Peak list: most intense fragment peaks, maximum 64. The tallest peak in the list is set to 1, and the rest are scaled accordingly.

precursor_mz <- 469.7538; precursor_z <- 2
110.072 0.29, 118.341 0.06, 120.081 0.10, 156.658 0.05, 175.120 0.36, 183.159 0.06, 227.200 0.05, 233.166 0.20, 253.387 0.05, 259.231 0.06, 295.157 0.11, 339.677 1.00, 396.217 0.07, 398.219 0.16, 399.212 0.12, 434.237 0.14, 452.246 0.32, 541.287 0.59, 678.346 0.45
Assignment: FIHAASHR
Assignment confidence: 99%
Theoretical neutral mass: 937.4882 Da
Mass error: +5.1 ppm
Bonds covered: 5 of 7
Observed mass: 937.493 Da
Fragment ions: y1 = 175.120, y3 = 399.212, y5 = 541.287, y6 = 678.346, y6++ = 339.677, y7++ = 396.217, b3 = 398.219, a2 = 233.166, immonium H = 110.072, immonium F = 120.081

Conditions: Origin (species): Desulfofundulus sp. TPOSR. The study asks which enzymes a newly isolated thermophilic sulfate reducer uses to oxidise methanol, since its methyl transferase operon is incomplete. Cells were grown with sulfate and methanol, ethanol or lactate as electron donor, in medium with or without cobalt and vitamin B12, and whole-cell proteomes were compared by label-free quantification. The sample: strain: TPOSR (DSM 110707); genome: GCF_011393055.1; material: cells; treatment: lactate (20 mM) as electron donor; time: mid-exponential phase. Proteins were digested with trypsin. Acquisition: HCD on Orbitrap Exploris 480.